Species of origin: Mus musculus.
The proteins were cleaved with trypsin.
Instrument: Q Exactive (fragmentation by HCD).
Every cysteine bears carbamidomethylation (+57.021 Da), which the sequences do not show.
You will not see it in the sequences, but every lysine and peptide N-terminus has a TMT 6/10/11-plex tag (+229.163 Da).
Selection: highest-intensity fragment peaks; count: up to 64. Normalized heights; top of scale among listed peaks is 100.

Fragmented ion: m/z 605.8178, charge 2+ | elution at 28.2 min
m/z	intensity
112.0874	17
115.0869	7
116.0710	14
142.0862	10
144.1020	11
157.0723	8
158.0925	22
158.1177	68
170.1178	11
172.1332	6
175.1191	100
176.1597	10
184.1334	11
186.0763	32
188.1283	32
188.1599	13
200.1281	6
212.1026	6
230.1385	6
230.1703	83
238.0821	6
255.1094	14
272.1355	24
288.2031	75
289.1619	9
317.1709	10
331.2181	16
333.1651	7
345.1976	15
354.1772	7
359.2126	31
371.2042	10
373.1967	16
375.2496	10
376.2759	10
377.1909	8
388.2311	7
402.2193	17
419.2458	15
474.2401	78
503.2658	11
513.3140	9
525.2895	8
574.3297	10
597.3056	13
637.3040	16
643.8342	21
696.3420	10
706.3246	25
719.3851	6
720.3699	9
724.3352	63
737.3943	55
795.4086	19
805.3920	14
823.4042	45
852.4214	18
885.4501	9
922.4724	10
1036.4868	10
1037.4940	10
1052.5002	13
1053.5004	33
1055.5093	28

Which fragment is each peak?
y1 at 175.1191, y2 at 289.1619, y3 at 388.2311, y5 at 574.3297, y6 at 737.3943, y7 at 852.4214, b1 at 359.2126, b2 at 474.2401, b3 at 637.3040, b4 at 724.3352, b5 at 823.4042, b6 at 922.4724, y1-NH3 at 158.0925, y2-NH3 at 272.1355, y3-NH3 at 371.2042, y6-H2O at 719.3851, y6-NH3 at 720.3699, b4-H2O at 706.3246, b5-H2O at 805.3920, a1 at 331.2181, a4 at 696.3420, a5 at 795.4086, parent-NH3²⁺ at 597.3056, immonium R-NH3 at 112.0874, tag ion at 230.1703

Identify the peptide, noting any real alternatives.
EDYSVVNR 99%

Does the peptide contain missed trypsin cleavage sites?
Count: 0.

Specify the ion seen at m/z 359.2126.
That peak, m/z 359.2126, is b1: the first residue (E), charge 1+.

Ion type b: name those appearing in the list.
b1, b2, b3, b4, b5 and b6.

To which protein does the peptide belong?
E3 ubiquitin-protein ligase MYCBP2 (Mycbp2, Q7TPH6), residues 1229 to 1236.